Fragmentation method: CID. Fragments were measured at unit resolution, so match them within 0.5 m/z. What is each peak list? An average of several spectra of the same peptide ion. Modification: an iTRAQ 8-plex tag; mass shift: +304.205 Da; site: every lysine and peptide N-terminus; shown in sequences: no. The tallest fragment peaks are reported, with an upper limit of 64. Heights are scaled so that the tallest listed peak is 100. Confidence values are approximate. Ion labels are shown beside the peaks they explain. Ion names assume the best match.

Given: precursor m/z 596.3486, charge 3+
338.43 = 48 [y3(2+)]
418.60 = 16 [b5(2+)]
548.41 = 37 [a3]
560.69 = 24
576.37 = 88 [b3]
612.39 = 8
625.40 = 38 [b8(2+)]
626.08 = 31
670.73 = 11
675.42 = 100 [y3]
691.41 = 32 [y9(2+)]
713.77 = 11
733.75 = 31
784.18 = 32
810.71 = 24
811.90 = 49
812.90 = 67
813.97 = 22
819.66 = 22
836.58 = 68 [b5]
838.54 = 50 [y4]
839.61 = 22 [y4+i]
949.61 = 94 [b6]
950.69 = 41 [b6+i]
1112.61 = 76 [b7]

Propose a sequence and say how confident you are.
1) TGLPYIYHSK	very high

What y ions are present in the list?
y3, y4 and y9.

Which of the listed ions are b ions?
b3, b5, b6, b7 and b8.

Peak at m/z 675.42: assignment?
It is y3 at m/z 675.42: the last 3 residues (HSK), charge 1+.